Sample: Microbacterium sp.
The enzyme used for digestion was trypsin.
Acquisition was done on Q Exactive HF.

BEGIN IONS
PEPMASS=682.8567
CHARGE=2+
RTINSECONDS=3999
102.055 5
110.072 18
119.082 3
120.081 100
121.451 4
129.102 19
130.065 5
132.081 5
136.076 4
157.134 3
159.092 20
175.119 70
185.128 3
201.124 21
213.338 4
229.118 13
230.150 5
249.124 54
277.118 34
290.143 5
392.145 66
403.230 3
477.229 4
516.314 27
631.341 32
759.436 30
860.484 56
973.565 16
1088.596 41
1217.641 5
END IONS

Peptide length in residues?
The peptide is 11 residues long.

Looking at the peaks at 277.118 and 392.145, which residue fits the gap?
Gap 115.027: aspartate (D), residue mass 115.027.

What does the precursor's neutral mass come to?
1363.699 Da, where the mass equals 2 times (m/z − 1.00728).

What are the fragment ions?
175.119 y1 +R
290.143 y2 +D
403.230 y3 +L
516.314 y4 +L
631.341 y5 +D
759.436 y6 +K
860.484 y7 +T
973.565 y8 +L
1088.596 y9 +D
1217.641 y10 +E
277.118 b2 +FE
392.145 b3 +D
249.124 a2
201.124 int DL-CO
229.118 int DL
230.150 int TK
102.055 immonium E
120.081 immonium F

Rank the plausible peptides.
* FEDLTKDLLDR | 99%